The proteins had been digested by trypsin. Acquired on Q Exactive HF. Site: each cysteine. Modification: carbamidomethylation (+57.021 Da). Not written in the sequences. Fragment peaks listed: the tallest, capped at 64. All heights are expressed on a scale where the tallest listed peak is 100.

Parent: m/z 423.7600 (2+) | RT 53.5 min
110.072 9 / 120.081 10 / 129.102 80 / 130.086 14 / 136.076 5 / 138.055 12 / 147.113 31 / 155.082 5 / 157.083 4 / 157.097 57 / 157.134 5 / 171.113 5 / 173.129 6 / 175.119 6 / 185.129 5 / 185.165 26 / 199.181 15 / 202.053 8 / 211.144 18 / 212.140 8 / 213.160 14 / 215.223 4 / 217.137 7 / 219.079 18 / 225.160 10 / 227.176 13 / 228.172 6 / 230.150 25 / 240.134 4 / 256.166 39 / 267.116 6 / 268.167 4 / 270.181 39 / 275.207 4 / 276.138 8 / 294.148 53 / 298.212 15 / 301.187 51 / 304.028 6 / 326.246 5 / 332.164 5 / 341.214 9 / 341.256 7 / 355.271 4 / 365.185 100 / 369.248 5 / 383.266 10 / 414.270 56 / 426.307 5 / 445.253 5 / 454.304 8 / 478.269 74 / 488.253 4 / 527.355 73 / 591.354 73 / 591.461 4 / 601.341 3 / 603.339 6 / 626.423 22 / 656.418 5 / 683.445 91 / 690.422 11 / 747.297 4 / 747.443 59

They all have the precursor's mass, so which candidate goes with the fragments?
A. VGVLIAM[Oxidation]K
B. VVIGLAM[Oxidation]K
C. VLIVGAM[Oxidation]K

The answer is VGVLIAM[Oxidation]K, option A.

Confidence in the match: high, 99%
Peak identities: a2 = 129.102 | y1-NH3 = 130.086 | y1 = 147.113 | b2 = 157.097 | int(IA-CO) = 157.134 | int(IA) = 185.129 | int(VL-CO) = 185.165 | int(LI-CO) = 199.181 | int(VL) = 213.160 | int(AM[Oxidation]) = 219.079 | int(LI) = 227.176 | a3 = 228.172 | y2-CH4SO = 230.150 | b3 = 256.166 | int(GVL) = 270.181 | y2-H2O = 276.138 | y2 = 294.148 | int(LIA) = 298.212 | y3-CH4SO = 301.187 | int(VLI) = 326.246 | int(IAM[Oxidation]) = 332.164 | a4 = 341.256 | y3 = 365.185 | b4 = 369.248 | int(GVLI) = 383.266 | y4-CH4SO = 414.270 | y4 = 478.269 | y5-CH4SO = 527.355 | y5 = 591.354 | y6-CH4SO = 626.423 | y7-CH4SO = 683.445 | y6 = 690.422 | y7 = 747.443